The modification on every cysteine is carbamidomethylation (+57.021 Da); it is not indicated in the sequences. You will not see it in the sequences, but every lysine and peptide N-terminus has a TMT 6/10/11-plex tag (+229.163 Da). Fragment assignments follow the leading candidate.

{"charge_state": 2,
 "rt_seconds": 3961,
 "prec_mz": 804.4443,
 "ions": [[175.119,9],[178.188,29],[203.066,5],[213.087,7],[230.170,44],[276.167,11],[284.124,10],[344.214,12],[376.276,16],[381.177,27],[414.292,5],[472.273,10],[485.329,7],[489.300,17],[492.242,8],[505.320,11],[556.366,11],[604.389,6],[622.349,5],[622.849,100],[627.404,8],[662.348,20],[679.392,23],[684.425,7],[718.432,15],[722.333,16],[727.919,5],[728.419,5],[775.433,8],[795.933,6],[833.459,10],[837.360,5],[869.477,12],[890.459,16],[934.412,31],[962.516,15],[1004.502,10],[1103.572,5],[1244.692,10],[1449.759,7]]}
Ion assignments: 230.170 cleaved tag, 344.214 b1, 376.276 y1, 472.273 b2, 505.320 y2, 604.389 y3, 662.348 b3, 718.432 y4, 775.433 b4, 795.933 precursor-NH3²⁺, 833.459 y5, 890.459 b5, 1004.502 b6, 1103.572 b7
Putative peptide: NQW[+3.9949]IDNVEK (prob. 0.90)
Modifications: oxidation to kynurenine on W3; Monoisotopic mass: 1606.8721 Da; Precursor error: +1.2 ppm; Protein match: Vinculin (VCL, P18206); Neutral mass: 1606.874 Da; Order not fixed by the main ion series: none

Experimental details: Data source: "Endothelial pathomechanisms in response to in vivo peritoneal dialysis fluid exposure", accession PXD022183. The biological source of the sample is Homo sapiens. Protease for the digest: trypsin. Instrument: Q Exactive; fragmentation: HCD.